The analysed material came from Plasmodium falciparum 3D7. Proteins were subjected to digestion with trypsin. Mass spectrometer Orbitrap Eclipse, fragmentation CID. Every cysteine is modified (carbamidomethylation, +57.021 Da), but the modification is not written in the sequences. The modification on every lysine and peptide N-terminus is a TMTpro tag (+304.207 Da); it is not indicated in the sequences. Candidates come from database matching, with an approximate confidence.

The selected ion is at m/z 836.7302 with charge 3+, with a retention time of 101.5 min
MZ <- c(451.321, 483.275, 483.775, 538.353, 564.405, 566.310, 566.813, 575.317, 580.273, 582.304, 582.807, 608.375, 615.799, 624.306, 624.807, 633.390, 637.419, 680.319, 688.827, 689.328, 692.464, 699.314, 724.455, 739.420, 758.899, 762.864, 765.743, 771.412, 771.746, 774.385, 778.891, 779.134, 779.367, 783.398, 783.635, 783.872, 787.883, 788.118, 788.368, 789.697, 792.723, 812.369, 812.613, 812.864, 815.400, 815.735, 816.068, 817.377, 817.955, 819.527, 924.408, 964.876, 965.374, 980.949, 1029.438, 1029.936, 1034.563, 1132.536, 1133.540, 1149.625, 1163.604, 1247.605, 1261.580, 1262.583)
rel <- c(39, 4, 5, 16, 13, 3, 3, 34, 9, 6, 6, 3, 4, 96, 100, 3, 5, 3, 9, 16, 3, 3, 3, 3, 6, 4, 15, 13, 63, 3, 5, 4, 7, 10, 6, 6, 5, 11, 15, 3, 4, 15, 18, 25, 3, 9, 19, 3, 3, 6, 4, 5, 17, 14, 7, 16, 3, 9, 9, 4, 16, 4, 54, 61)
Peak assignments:
- 451.321: y1 +K
- 564.405: y2 +L
- 692.464: y3 +Q
- 1247.605: y8
- 624.306: y8 2+
- 688.827: y9 2+ +E
- 633.390: b3 +SIQ
- 1132.536: b7
- 1261.580: b8 +E
- 483.275: y6-H3PO4 2+
- 1149.625: y8-H3PO4
- 575.317: y8-H3PO4 2+
- 680.319: y9-NH3 2+
- 1034.563: b7-H3PO4
- 1163.604: b8-H3PO4
- 815.400: precursor-CH4SO 3+
- 624.807: y8 2+ M+1
- 689.328: y9 2+ M+1
- 1133.540: b7 M+1
- 1262.583: b8 M+1
Plausible peptides:
1) SIQAS(ph)NFEPSGS(ph)M(ox)QLK (fairly high)
2) SIQAS(ph)NFEPS(ph)GSM(ox)QLK (very low)
Modifications: phosphorylation on S5, phosphorylation on S12 and oxidation on M13
Elemental formula: C89[13C]14H170N22[15N]4O39P2S
Calculated monoisotopic mass: 2507.1666 Da
Precursor error: +0.9 ppm
Backbone bonds with an ion: 6 of 15
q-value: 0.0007
Protein: Inner membrane complex protein 1c, putative (PF3D7_1003600, Q8IK01)
Protein positions: 248-263
Protein's organism: Plasmodium falciparum